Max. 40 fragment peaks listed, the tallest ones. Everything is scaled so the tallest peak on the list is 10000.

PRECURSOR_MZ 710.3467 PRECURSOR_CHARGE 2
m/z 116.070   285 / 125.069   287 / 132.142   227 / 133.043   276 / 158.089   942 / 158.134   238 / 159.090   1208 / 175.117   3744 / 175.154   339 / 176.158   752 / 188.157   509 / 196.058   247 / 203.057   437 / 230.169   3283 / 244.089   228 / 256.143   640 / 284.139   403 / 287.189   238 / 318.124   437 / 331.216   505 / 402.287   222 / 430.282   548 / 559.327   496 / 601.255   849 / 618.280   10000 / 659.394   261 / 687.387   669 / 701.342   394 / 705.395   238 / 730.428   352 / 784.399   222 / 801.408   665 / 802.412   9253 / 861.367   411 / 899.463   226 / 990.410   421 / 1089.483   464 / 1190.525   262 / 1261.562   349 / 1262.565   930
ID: (+229.16)-TVEQDPWC(+57.02)R
Match probability: 0.99
Mods: a TMT 6/10/11-plex tag on the N-terminus and carbamidomethylation on C8
Error: -1.9 ppm
What each peak is: 133.043 -> imm C(cam) | 158.089 -> y1-NH3 | 159.090 -> imm W | 175.117 -> y1 | 230.169 -> whole tag | 256.143 -> internal-PW-CO | 284.139 -> internal-PW | 318.124 -> y2-NH3 | 331.216 -> b1 | 402.287 -> a2 | 430.282 -> b2 | 559.327 -> b3 | 601.255 -> y4-NH3 | 618.280 -> y4 | 659.394 -> a4 | 687.387 -> b4 | 701.342 -> parent-H2O^2 | 784.399 -> b5-H2O | 802.412 -> b5 | 861.367 -> y6 | 899.463 -> b6 | 990.410 -> y7 | 1089.483 -> y8

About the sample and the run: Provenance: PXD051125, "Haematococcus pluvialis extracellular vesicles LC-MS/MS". The digest was prepared with trypsin.